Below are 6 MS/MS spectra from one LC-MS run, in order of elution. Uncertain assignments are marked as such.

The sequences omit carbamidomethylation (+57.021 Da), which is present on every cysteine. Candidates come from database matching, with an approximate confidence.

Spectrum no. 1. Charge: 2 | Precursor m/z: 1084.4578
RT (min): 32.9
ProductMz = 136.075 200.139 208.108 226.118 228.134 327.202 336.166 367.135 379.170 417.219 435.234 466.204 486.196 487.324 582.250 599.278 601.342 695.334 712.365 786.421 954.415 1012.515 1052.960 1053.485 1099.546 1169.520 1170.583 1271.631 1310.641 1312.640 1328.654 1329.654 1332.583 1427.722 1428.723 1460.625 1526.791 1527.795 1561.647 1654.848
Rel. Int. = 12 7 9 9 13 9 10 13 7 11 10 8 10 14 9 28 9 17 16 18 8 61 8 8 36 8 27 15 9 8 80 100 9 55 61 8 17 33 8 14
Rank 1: YPQM(ox)ATEYDVNGSYE(me)NEK
Certainty: 20%
Competing matches: YPQM(ox)ATEYDVNGSYENE(me)K (confidence 20%)
Positional isomers that this scan does not fully resolve.
Peaks accounted for, taking the likeliest candidate:
- 954.42: y8
- 1053.49: y9
- 1460.63: y12
- 1561.65: y13
- 136.08: Imm-Y

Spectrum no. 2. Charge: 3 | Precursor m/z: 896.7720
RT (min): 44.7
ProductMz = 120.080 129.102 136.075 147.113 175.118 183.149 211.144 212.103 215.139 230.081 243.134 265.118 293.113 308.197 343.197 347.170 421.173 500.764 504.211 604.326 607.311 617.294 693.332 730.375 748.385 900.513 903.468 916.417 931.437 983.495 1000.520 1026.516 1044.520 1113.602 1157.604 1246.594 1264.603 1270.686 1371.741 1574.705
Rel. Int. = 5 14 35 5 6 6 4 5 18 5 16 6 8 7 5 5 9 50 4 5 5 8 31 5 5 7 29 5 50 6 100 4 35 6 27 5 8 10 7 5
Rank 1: EIVDDGKVTSGYYM(ox)LPPLPSGYNR picked at isotope +1
Certainty: 90%
Elemental formula: C120H183N29O39S | Matched intensity: 66% | Backbone bonds with an ion: 8 of 23
Peaks accounted for:
- 175.12: y1
- 693.33: y6
- 347.17: y6(2+)
- 903.47: y8
- 1000.52: y9
- 500.76: y9(2+)
- 1113.60: y10
- 243.13: b2
- 1044.52: b10
- 1264.60: b12
- 1574.71: b14
- 983.50: y9-17
- 1026.52: b10-18
- 1246.59: b12-18
- 215.14: a2
- 183.15: internal-LP-28
- 211.14: internal-LP
- 308.20: internal-LPP
- 136.08: Imm-Y

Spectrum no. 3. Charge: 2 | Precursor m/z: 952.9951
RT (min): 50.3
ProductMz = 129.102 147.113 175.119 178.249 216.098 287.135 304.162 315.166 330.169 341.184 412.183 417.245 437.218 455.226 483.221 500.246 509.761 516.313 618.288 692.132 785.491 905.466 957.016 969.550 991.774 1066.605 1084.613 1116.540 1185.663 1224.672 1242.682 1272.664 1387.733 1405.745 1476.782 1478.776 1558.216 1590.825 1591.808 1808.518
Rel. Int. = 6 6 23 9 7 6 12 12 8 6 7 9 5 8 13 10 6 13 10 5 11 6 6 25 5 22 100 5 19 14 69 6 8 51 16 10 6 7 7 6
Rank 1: GGVTNAYGTPW(ox)GLVVLER
Certainty: 65%
Competing matches: GGVTNAYGTP(ox)WGLVVLER (confidence 5%)
Positional isomers that this scan does not fully resolve.
Peaks accounted for, taking the likeliest candidate:
- 175.12: y1
- 304.16: y2
- 417.25: y3
- 516.31: y4
- 785.49: y7
- 1084.61: y9
- 1185.66: y10
- 1242.68: y11
- 1405.75: y12
- 1476.78: y13
- 1590.83: y14
- 315.17: b4
- 500.25: b6
- 287.14: y2-17
- 969.55: y8-18
- 1066.61: y9-18
- 1224.67: y11-18
- 1387.73: y12-18
- 412.18: b5-17
- 483.22: b6-17
- 216.10: internal-TN

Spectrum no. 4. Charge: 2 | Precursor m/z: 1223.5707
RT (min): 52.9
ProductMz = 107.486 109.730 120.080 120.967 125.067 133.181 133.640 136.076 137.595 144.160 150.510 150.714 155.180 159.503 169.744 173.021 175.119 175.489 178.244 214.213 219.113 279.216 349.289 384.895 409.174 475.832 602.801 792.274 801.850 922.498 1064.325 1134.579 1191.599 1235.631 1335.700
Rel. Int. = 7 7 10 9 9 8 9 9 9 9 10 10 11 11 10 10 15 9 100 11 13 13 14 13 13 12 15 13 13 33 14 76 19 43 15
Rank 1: AFLNNGMTM(ox)DVTPDATGLYELR picked at isotope +1
Certainty: 30%
Competing matches: AFLNN(deam)GM(ox)TMDVTPDATGLYELR (confidence 15%); AFLNNGM(ox)TMDVTPDATGLYELR picked at isotope +1 (confidence 15%)
Peaks accounted for, taking the likeliest candidate:
- 175.12: y1
- 922.50: y8
- 1134.58: y10
- 1235.63: y11
- 219.11: b2
- 120.08: Imm-F
- 136.08: Imm-Y

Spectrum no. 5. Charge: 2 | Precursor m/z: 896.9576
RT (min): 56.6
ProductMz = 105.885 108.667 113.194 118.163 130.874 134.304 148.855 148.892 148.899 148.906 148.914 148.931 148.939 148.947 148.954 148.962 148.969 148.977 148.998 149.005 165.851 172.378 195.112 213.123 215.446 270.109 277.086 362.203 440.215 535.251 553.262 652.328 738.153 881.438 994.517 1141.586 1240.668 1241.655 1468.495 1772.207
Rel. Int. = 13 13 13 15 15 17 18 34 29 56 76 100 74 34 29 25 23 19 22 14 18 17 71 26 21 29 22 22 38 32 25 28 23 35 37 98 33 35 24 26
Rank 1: (ac)-LGPGDAVFIDIYGASQK
Certainty: 30%
Peaks accounted for:
- 362.20: y3
- 881.44: y8
- 994.52: y9
- 1141.59: y10
- 213.12: b2
- 553.26: b6
- 652.33: b7
- 195.11: b2-18
- 535.25: b6-18
- 270.11: internal-PGD
- 440.22: internal-PGDAV

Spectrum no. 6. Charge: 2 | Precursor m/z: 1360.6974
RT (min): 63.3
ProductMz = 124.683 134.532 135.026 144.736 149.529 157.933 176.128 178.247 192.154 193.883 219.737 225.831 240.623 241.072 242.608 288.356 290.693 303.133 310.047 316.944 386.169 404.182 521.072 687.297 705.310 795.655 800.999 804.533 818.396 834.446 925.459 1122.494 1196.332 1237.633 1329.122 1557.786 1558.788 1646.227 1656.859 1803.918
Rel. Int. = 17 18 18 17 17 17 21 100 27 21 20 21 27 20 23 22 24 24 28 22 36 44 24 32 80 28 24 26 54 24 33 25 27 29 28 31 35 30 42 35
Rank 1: (+26)-EFTVSDLVFVTFAQGKYNLTSEAK
Certainty: 40%
Peaks accounted for:
- 925.46: y8
- 1557.79: y14
- 1656.86: y15
- 1803.92: y16
- 303.13: b2
- 404.18: b3
- 705.31: b6
- 818.40: b7
- 386.17: b3-18
- 687.30: b6-18
- 1558.79: y14 isotope

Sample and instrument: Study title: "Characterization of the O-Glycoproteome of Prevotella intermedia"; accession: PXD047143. The sample analysed here came from Prevotella intermedia ATCC 25611 = DSM 20706. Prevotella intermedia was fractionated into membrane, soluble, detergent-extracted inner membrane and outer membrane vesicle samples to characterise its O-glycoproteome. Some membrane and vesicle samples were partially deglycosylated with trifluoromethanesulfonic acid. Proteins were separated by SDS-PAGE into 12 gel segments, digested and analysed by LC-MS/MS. Sample conditions: strain: ATCC 25611. Protease used: trypsin. Instrument for these spectra: Orbitrap Fusion Lumos.